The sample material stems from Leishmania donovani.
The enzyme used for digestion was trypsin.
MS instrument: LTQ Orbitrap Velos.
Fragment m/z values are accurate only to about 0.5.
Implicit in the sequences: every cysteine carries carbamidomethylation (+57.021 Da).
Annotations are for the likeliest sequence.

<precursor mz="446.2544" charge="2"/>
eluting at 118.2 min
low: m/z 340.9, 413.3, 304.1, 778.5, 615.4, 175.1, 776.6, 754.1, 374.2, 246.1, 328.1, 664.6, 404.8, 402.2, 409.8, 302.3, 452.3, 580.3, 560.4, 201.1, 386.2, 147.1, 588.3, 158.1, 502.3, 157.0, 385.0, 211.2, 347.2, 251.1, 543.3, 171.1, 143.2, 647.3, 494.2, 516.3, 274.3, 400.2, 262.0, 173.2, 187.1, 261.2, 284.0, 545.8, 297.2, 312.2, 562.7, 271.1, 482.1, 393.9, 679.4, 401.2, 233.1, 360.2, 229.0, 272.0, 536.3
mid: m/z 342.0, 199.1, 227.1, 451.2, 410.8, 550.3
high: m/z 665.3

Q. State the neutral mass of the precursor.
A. M = (m/z − 1.00728) × 2 = 890.494 Da.

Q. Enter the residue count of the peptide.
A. Peptide length = 7 residues.

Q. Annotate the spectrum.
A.
- 175.1: y1
- 304.1: y2
- 451.2: y3
- 550.3: y4
- 665.3: y5
- 778.5: y6
- 227.1: b2
- 342.0: b3
- 199.1: a2
- 413.3: a4
- 452.3: y3 isotope

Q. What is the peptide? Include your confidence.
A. LLDVFER [confident]

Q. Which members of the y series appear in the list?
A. y1, y2, y3, y4, y5 and y6.

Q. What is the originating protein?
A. Inosine-guanine nucleoside hydrolase, putative (nh2, Q18L65), residues 53 to 59 (shared; other genes: 1).

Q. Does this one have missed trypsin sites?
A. The peptide contains none.

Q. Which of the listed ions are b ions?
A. b2 and b3.